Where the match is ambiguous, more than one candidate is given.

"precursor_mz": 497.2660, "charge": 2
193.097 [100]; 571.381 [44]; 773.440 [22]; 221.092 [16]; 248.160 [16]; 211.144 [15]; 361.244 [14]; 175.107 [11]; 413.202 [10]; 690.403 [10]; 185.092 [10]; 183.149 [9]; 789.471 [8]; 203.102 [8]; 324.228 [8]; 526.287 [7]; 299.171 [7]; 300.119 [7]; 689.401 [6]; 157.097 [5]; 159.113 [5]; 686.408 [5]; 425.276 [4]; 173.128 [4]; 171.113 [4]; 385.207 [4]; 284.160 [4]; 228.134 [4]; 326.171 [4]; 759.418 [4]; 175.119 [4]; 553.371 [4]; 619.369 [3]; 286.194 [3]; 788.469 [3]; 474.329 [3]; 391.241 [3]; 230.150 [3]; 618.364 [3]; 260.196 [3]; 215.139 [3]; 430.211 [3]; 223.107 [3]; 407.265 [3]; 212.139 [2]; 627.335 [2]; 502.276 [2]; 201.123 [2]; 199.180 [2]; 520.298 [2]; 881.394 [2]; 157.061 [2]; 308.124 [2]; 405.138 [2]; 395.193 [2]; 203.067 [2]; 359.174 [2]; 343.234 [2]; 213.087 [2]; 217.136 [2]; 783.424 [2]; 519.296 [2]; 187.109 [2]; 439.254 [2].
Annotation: 248.160 (y2 +TK) | 361.244 (y3 +L) | 474.329 (y4 +L) | 571.381 (y5 +P) | 286.194 (y5^2) | 686.408 (y6 +D) | 773.440 (y7 +S) | 221.092 (b2 +GY) | 308.124 (b3 +S) | 230.150 (y2-18) | 343.234 (y3-18) | 553.371 (y5-18) | 405.138 (b4-18) | 193.097 (a2) | 183.149 (internal-PL-28) | 185.092 (internal-DP-28) | 203.067 (internal-SD) | 211.144 (internal-PL) | 213.087 (internal-DP) | 215.139 (internal-LT) | 300.119 (internal-SDP) | 324.228 (internal-PLL) | 326.171 (internal-DPL) | 413.202 (internal-SDPL) | 425.276 (internal-PLLT) | 439.254 (internal-DPLL)
Top hit: GYSDPLLTK
Conf.: very high, 99%
Monoisotopic mass: 992.5179 Da; Error: -0.4 ppm; Source protein: Oligopeptide/dipeptide ABC transporter, permease protein (SPO1658, Q5LSV8); Location: 58-66; Species: Ruegeria pomeroyi; Precursor neutral mass: 992.517 Da; Stretches of unproven order: G1-Y2, T8-K9

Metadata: Species listed for the study: Alteromonas macleodii and Ruegeria pomeroyi DSS-3. Sample details: strain: DSS-3; material: cells; medium: glucose + acetate. Digestion: trypsin. Run on Orbitrap Fusion.